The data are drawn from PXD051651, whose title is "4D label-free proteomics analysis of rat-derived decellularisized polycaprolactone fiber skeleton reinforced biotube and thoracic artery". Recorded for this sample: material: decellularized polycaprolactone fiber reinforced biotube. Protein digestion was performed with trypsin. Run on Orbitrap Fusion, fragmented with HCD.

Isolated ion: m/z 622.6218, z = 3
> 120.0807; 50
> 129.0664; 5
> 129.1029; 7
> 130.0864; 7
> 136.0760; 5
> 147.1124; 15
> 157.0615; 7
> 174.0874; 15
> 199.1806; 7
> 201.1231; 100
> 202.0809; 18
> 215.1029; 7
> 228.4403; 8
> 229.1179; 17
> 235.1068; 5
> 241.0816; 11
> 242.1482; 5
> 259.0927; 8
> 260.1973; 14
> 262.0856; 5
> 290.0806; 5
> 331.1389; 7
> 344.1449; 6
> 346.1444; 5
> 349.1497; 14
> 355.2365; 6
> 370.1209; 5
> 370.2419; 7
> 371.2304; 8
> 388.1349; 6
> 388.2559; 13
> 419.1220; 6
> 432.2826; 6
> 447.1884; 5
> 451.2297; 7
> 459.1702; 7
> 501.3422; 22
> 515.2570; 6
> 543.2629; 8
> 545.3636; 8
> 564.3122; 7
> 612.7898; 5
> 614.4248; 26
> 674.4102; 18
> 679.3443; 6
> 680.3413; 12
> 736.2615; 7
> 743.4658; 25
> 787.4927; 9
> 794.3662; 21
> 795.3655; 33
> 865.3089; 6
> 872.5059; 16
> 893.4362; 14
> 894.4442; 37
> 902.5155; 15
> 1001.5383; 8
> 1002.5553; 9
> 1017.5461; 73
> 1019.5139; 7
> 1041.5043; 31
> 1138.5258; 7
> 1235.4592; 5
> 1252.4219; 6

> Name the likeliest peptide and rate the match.
1. VDMTC(+57.02)EEEEELLQLK, 0.99

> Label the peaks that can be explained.
129.1029 y1-H2O
130.0864 y1-NH3
147.1124 y1
215.1029 b2
260.1973 y2
346.1444 b3
355.2365 internal LLQ
370.2419 y3-H2O
371.2304 y3-NH3
388.1349 internal EEE
388.2559 y3
419.1220 internal C(+57.02)EE
447.1884 b4
501.3422 y4
614.4248 y5
736.2615 b6
743.4658 y6
865.3089 b7
872.5059 y7
1001.5383 y8
1252.4219 b10
Probable second peptide in the scan: DIDDLELTLAK/2 at m/z 623.33, with b2 229.1179, b3 344.1449, y4 432.2826, b4 459.1702, y5 545.3636, y6 674.4102, y7 787.4927, y8 902.5155, y9 1017.5461